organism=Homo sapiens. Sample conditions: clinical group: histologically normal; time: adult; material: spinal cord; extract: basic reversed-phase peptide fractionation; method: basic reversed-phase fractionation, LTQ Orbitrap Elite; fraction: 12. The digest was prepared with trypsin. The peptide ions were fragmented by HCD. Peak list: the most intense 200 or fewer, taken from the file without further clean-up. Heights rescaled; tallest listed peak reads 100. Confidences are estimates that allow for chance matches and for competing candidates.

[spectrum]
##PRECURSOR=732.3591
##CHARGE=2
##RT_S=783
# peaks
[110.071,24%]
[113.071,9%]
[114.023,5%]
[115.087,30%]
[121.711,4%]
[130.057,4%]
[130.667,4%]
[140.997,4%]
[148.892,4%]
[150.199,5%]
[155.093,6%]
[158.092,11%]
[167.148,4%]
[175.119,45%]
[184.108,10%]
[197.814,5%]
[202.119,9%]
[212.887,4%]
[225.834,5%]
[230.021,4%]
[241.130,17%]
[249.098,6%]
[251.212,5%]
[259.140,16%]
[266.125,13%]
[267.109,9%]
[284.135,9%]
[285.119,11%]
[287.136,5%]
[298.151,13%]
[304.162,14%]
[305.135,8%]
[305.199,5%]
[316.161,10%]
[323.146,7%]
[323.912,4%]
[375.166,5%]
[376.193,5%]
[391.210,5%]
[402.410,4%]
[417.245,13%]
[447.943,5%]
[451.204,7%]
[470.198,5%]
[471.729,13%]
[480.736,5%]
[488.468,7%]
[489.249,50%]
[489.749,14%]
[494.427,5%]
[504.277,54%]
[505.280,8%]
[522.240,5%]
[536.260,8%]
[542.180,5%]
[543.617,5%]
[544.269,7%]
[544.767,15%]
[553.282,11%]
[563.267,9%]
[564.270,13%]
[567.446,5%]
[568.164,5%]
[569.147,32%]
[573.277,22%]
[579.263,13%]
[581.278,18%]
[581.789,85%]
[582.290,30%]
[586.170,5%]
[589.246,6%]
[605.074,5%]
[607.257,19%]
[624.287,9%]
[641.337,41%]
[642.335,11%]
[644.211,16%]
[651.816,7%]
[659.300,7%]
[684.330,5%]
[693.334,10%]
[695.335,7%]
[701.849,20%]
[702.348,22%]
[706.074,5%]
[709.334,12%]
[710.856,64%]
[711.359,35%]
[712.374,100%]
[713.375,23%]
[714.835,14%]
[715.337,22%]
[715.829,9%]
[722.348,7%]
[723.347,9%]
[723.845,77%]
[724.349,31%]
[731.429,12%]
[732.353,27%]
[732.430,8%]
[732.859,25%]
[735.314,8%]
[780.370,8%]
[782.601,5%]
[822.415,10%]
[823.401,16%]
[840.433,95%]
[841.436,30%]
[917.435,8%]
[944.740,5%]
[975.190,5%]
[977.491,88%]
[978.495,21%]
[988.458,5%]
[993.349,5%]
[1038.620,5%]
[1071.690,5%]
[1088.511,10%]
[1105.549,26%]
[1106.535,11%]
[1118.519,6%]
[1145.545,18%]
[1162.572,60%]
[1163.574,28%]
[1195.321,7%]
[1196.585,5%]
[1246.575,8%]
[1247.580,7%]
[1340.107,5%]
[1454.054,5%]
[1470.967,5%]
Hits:
#1 GSR(+0.98)GQHQAHSLER [very strong, 99%]
PTMs: citrullination on R3; Theoretical neutral mass: 1462.7025 Da; Mass error: +0.8 ppm; Backbone bonds with an ion: 10 of 12; Source protein: Myelin proteolipid protein (PLP1, P60201); Organism: Homo sapiens; Observed mass: 1462.704 Da; Residues whose order the peaks leave open: G1-R3
Explained peaks:
m/z 175.119: y1
m/z 304.162: y2
m/z 417.245: y3
m/z 504.277: y4
m/z 641.337: y5
m/z 712.374: y6
m/z 840.433: y7
m/z 977.491: y8
m/z 489.249: y8++
m/z 1105.549: y9
m/z 553.282: y9++
m/z 1162.572: y10
m/z 581.789: y10++
m/z 624.287: b6
m/z 158.092: y1-NH3
m/z 287.136: y2-NH3
m/z 822.415: y7-H2O
m/z 823.401: y7-NH3
m/z 480.736: y8-NH3++
m/z 544.269: y9-H2O++
m/z 544.767: y9-NH3++
m/z 1145.545: y10-NH3
m/z 573.277: y10-NH3++
m/z 651.816: y11-NH3++
m/z 284.135: b3-H2O
m/z 285.119: b3-NH3
m/z 470.198: b5-NH3
m/z 607.257: b6-NH3
m/z 735.314: b7-NH3
m/z 723.347: precursor-H2O++
m/z 723.845: precursor-NH3++
m/z 266.125: internal-QH
m/z 323.146: internal-GQH
m/z 451.204: internal-GQHQ
m/z 110.071: imm. H
m/z 489.749: y8++ isotope
m/z 505.280: y4 isotope
m/z 582.290: y10++ isotope
m/z 642.335: y5 isotope
m/z 713.375: y6 isotope
m/z 724.349: precursor-NH3++ isotope
m/z 841.436: y7 isotope
m/z 978.495: y8 isotope
m/z 1163.574: y10 isotope